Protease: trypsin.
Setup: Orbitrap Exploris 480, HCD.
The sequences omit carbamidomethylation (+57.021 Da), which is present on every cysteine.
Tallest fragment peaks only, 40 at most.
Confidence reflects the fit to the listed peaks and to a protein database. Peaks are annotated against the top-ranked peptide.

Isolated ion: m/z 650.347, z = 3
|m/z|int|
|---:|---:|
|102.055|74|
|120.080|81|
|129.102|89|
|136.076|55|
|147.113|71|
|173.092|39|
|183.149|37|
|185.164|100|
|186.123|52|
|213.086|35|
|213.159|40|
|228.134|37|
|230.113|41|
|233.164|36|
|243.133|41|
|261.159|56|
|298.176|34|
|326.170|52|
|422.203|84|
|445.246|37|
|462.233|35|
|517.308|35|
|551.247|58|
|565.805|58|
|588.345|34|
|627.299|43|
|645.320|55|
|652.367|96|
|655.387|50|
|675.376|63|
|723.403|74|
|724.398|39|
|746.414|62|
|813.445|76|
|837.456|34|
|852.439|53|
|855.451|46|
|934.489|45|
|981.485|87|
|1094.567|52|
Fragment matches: {"147.113": "y1 +K", "298.176": "y5(2+)", "652.367": "y6 +G", "723.403": "y7 +A", "852.439": "y8 +E", "981.485": "y9 +E", "1094.567": "y10 +I", "645.320": "b6", "855.451": "b8 +PI", "129.102": "y1-H2O", "837.456": "b8-H2O", "102.055": "a1", "173.092": "a2", "445.246": "internal-PSIF", "120.080": "imm F", "136.076": "imm Y"}
Proposed sequence: EAPSIFPIIEEAGYTIAK
Est. probability: 0.90
PTMs: none | Formula: C91H141N19O28 | Monoisotopic mass: 1948.0193 Da | Cleavages seen: 8 of 17 | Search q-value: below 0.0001 | Observed mass: 1948.019 Da